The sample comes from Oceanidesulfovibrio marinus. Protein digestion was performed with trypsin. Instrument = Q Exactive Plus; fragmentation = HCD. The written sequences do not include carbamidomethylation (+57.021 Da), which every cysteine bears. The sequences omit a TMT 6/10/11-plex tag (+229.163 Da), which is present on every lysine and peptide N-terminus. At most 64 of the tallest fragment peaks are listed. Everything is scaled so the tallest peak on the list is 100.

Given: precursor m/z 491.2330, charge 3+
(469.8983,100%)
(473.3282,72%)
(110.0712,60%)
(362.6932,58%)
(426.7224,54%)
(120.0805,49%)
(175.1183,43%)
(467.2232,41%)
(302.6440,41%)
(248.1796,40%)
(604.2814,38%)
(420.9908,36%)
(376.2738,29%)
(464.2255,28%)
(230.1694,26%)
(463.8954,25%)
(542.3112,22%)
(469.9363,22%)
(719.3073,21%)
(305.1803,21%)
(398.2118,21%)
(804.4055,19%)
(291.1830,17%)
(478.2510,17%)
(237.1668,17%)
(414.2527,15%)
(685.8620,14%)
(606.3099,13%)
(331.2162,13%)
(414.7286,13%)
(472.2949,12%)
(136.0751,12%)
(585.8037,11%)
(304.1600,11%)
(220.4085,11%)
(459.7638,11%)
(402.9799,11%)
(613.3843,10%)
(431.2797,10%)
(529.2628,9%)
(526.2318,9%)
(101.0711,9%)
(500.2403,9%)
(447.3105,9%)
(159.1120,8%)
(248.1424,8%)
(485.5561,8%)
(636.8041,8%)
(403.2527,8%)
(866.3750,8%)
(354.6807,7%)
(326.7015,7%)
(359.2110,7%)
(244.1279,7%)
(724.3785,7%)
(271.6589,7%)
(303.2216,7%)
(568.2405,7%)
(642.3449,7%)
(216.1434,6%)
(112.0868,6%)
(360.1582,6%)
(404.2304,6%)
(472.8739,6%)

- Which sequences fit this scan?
  TM(ox)QFDHYER, 99%

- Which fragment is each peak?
  101.07  Imm-Q
110.07  Imm-H
112.09  Imm-R-NH3
120.08  Imm-F
136.08  Imm-Y
175.12  y1
230.17  tag ion
302.64  y4++
303.22  a1
304.16  y2
331.22  b1
360.16  y5++
414.25  b2-CH4SO
467.22  y3
469.90  p-CH4SO+++
478.25  b2
485.56  p-NH3+++
542.31  b3-CH4SO
604.28  y4
606.31  b3
719.31  y5
804.41  b5-CH4SO
866.38  y6

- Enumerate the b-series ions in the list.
  b1, b2 and b3.